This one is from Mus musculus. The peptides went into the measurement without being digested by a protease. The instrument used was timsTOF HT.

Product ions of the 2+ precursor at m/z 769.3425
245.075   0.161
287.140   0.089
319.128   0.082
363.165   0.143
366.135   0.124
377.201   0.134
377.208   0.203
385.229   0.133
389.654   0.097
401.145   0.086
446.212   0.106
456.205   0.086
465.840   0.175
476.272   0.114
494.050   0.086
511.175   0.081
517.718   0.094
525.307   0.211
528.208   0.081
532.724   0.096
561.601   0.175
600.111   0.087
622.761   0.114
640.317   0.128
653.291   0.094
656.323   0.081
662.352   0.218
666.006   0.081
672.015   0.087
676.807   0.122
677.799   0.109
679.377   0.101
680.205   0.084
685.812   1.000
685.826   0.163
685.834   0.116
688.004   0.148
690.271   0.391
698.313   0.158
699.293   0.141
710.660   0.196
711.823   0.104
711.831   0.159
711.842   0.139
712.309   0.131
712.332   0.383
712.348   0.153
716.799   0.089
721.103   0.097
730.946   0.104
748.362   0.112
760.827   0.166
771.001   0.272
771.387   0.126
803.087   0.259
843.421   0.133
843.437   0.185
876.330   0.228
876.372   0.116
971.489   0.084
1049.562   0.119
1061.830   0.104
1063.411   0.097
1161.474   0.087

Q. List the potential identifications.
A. {"DERSSDADWVTEK": 0.99}

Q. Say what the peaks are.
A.
377.201: y3 +TEK
476.272: y4 +V
662.352: y5 +W
711.831: y12++
245.075: b2 +DE
690.271: b6
876.330: b8 +AD
1161.474: b10 +WV
622.761: b11-H2O++
760.827: p-NH3++

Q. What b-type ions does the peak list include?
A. b2, b6, b8 and b10.

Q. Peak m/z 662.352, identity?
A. m/z 662.352 corresponds to y5, i.e. the last 5 residues (WVTEK), charge 1+.

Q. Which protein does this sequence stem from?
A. Complement factor B (Cfb, P04186), residues 323 to 335; it is shared, with other genes numbering 1.